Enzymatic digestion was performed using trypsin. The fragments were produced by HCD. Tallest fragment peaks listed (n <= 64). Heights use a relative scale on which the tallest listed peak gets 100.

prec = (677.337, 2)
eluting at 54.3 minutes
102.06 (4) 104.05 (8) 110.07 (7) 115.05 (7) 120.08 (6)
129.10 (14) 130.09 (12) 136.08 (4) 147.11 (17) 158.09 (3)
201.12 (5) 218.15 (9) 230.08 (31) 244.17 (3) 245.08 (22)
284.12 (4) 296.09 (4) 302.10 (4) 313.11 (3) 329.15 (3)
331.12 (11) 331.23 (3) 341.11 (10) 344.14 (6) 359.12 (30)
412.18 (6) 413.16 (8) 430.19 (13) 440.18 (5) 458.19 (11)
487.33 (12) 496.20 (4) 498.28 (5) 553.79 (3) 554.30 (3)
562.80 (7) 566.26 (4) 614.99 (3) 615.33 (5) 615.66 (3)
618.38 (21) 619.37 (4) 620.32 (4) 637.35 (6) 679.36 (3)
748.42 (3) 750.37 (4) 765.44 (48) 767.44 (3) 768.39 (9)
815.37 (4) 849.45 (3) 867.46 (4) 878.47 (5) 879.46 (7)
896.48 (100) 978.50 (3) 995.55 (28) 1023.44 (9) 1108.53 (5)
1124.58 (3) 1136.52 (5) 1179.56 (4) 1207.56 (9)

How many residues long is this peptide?
The peptide is 12 residues long.

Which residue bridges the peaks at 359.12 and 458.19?
It works out to 99.07, which fits valine (V) (residue mass 99.07).

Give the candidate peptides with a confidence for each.
GGDEVMFMRIAK
Confidence: 99%

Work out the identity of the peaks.
896.48 y7
765.44 y6
230.08 b3
359.12 b4
995.55 y8
245.08 int DE
618.38 y5
147.11 y1
129.10 y1-H2O
430.19 a5
130.09 y1-NH3
487.33 y4
458.19 b5
331.12 a4
341.11 b4-H2O
1023.44 b9
1207.56 b11
218.15 y2
104.05 imm M
879.46 y7-NH3
562.80 y9++
115.05 b2
344.14 int DEV
120.08 imm F
440.18 b5-H2O
201.12 y2-NH3
1136.52 b10
1108.53 a10
498.28 y8++
566.26 int MFMR
102.06 imm E
1179.56 a11
302.10 int GDE
620.32 y10++
748.42 y6-NH3
554.30 y9-H2O++ isotope
331.23 y3
553.79 y9-H2O++

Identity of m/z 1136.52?
m/z 1136.52 is assigned as b10, that is, the first 10 residues (GGDEVMFMRI), charge 1+.